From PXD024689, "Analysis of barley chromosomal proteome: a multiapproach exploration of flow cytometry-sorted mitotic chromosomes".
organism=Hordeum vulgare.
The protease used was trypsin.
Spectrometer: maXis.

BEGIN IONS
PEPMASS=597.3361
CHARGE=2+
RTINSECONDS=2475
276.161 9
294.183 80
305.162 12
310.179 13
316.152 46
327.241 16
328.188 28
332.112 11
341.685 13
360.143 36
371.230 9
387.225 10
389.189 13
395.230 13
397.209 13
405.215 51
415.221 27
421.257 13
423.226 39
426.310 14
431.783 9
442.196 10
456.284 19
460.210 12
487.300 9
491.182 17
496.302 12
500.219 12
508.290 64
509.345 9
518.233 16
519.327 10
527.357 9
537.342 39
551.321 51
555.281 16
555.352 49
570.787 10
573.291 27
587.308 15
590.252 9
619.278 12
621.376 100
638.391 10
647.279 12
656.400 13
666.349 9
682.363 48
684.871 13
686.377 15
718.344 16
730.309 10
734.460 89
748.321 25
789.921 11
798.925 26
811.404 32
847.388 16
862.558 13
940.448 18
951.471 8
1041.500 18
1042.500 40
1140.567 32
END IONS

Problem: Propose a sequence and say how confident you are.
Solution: SDEKLLSVFR - confident

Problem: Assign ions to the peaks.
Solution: 305.162 [y2-NH3]; 332.112 [b3]; 371.230 [EKL internal]; 421.257 [y3]; 431.783 [y7(2+)]; 442.196 [b4-H2O]; 460.210 [b4]; 487.300 [y8-H2O(2+)]; 496.302 [y8(2+)]; 508.290 [y4]; 555.281 [b5-H2O]; 573.291 [b5]; 621.376 [y5]; 686.377 [b6]; 734.460 [y6]; 862.558 [y7]

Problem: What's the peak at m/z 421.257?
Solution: The peak at m/z 421.257 belongs to y3, i.e. the last 3 residues (VFR), charge 1+.

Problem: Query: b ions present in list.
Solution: b3, b4, b5 and b6.

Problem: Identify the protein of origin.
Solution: 5-methyltetrahydropteroyltriglutamate--homocysteine S-methyltransferase (LOC123446921, A0A8I6XF00), residues 676 to 685; the same sequence is also encoded elsewhere (other genes: 5).

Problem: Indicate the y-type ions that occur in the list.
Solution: y3, y4, y5, y6, y7 and y8.